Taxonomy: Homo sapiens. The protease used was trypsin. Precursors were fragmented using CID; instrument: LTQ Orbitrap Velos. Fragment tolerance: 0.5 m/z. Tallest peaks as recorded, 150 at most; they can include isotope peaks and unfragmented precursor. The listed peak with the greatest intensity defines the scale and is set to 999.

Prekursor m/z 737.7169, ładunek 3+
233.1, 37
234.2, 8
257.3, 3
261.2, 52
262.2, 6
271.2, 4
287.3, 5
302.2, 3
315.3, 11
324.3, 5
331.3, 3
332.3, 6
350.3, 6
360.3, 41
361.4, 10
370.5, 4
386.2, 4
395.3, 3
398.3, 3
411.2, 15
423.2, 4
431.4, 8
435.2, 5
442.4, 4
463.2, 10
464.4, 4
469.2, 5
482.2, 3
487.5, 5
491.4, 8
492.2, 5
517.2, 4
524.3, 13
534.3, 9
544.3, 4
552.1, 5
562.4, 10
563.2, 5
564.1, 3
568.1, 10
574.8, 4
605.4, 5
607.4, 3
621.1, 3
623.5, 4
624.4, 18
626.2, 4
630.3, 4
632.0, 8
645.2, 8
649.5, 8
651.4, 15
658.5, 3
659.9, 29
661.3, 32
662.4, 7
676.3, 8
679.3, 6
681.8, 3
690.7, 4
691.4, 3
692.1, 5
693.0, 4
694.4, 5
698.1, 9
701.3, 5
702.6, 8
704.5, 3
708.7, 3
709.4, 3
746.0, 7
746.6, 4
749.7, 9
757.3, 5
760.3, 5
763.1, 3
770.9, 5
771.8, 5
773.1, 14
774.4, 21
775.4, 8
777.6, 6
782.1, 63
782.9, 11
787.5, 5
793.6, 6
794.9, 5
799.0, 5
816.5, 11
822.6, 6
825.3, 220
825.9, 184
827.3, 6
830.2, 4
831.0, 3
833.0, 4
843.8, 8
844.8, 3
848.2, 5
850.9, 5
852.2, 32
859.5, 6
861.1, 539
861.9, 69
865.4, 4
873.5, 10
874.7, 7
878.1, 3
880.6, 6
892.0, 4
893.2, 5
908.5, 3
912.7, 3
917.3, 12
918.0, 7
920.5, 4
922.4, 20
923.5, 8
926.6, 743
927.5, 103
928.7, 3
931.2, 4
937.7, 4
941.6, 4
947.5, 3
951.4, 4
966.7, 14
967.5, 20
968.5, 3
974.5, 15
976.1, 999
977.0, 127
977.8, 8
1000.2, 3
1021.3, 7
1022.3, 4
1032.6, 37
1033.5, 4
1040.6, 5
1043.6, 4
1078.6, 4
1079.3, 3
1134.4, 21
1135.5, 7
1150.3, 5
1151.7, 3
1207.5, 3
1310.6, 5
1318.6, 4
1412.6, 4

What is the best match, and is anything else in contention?
FLVMASEDALC[+57.0215]TVLHLTER[+6.0201]
Assignment confidence: secure, 99%
Other contenders: none

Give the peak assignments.
m/z 976.1: y17 2+
m/z 926.6: y16 2+
m/z 861.1: y15 2+
m/z 825.3: y14 2+
m/z 782.1: y13 2+
m/z 261.2: b2
m/z 360.3: b3
m/z 233.1: a2
m/z 1032.6: y18 2+
m/z 661.3: y5
m/z 659.9: y11 2+
m/z 774.4: y6
m/z 361.4: b3 isotope
m/z 775.4: y6 isotope
m/z 662.4: y5 isotope

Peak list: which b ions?
b2 and b3.

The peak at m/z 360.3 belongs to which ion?
The peak at m/z 360.3 comes from b3, that is, the first 3 residues (FLV), charge 1+.

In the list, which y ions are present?
y5, y6, y11, y13, y14, y15, y16, y17 and y18.